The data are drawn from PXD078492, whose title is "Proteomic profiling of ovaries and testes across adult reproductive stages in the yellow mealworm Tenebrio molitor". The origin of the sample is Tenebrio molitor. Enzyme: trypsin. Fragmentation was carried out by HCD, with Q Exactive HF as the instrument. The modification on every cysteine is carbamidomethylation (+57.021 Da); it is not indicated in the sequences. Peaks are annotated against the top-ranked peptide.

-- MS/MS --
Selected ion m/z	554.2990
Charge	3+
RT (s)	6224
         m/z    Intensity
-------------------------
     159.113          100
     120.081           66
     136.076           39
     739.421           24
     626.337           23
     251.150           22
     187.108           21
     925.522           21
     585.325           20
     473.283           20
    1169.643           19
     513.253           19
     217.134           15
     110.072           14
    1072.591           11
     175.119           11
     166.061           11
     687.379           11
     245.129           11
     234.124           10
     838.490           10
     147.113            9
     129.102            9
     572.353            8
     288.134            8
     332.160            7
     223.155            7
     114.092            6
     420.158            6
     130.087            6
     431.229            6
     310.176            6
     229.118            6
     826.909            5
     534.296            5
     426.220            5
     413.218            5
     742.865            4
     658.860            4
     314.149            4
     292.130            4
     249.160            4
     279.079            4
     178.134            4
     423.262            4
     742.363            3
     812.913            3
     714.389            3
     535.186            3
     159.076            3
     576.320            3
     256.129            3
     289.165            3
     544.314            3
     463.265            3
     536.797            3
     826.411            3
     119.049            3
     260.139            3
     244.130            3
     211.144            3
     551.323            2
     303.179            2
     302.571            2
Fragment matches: 175.119 y1 +R; 289.165 y2 +N; 426.220 y3 +H; 513.253 y4 +S; 626.337 y5 +L; 739.421 y6 +I; 838.490 y7 +V; 925.522 y8 +S; 463.265 y8 2+; 1072.591 y9 +F; 536.797 y9 2+; 1169.643 y10 +P; 585.325 y10 2+; 658.860 y11 2+ +F; 187.108 b2 +SV; 244.130 b3 +G; 576.320 y10-H2O 2+; 159.113 a2; 159.076 internal GT; 217.134 internal FP-CO; 245.129 internal FP; 314.149 internal PFS-H2O; 332.160 internal PFS; 431.229 internal PFSV; 544.314 internal PFSVI; 110.072 Imm-H; 120.081 Imm-F
Best hit: SVGTFPFSVILSHNR (confidence 99%)
Mods: none
Theoretical neutral mass: 1659.8733 Da
Explained intensity: 63%
Cleavages seen: 13 of 14
From protein: Uncharacterized protein (GEV33_013483, A0A8J6H768)